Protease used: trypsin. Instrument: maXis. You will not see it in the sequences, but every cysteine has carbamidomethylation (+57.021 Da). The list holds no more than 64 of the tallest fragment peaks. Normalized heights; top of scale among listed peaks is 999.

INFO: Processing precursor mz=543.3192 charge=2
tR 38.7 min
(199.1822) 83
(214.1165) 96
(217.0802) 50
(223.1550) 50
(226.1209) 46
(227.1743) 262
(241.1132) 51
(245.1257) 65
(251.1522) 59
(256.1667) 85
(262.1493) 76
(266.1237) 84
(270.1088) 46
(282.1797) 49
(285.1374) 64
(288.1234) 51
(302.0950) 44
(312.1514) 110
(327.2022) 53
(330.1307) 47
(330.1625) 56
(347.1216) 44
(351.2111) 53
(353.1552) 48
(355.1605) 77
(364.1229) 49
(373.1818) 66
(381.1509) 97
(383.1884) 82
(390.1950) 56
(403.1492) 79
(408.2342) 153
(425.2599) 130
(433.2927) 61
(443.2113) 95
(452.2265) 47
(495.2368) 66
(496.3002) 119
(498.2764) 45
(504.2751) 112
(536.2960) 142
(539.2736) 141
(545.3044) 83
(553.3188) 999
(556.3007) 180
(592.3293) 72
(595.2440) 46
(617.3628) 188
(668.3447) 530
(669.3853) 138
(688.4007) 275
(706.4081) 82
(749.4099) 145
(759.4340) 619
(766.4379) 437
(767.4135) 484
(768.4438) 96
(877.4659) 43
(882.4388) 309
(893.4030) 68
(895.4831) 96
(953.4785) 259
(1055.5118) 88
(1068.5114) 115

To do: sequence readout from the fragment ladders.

Taking the precursor at m/z 543.3192 with its charge of 2+, we get a neutral mass of 1084.624 Da.

y ions read from the C-terminal end; the starting point is water plus a proton (19.018):
y2 262.1493: +243.1315 = a mass that would fit D + K, or R + S
y4 504.2751: +242.1258 = a mass that would fit E + L/I, or K + N
y5 617.3628: +113.0877 = L/I
y6 688.4007: +71.0379 = A
y7 759.4340: +71.0333 = A
Going from the last y ion to the whole peptide (MH+): 326.20 = a gap, left open

b series, read from the N-terminus, starting from a proton (1.007):
b ion 214.1165: +213.1092 = a mass that would fit G + R, or N + V
b ion 327.2022: +113.0857 = L/I

Reading, N- to C-terminus: {213.1092}LAAL{242.1258}{243.1315} (unresolved stretches are given as masses). I and L are not distinguished.

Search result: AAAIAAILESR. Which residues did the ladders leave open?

- AAA: calculated 213.111, observed 213.1092
- LE: calculated 242.127, observed 242.1258
- SR: calculated 243.133, observed 243.1315
Its calculated mass is 1084.624 Da, and the precursor gives 1084.624.

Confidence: 0.99
What each peak is:
* 262.1493 = y2+
* 504.2751 = y4+
* 617.3628 = y5+
* 688.4007 = y6+
* 759.4340 = y7+
* 214.1165 = b3+
* 327.2022 = b4+
* 245.1257 = y2-NH3+
* 373.1818 = y3-H2O+